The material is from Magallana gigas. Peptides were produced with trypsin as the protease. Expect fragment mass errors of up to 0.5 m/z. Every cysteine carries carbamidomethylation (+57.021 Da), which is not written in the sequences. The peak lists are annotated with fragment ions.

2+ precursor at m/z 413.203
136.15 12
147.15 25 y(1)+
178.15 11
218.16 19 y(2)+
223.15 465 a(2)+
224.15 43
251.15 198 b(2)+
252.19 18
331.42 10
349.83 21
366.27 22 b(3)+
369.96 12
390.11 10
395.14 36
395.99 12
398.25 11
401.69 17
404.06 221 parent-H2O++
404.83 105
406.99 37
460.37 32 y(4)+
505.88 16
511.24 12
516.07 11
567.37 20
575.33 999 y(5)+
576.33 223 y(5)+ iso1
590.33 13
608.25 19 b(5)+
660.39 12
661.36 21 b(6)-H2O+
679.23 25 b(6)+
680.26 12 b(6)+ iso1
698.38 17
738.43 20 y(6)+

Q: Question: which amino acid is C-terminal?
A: Lysine, i.e. K.

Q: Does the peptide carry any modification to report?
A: No reportable modification.

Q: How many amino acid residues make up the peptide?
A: The peptide has 7 residues.

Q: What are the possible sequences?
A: SYDELAK (confidence 99%)

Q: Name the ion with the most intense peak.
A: m/z 575.33: y(5)+, the last 5 residues (DELAK), charge 1+.

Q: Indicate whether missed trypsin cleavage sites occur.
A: Count: 0.

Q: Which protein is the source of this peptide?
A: GOLD domain-containing protein (CGI_10015076, K1QBY6), residues 100 to 106.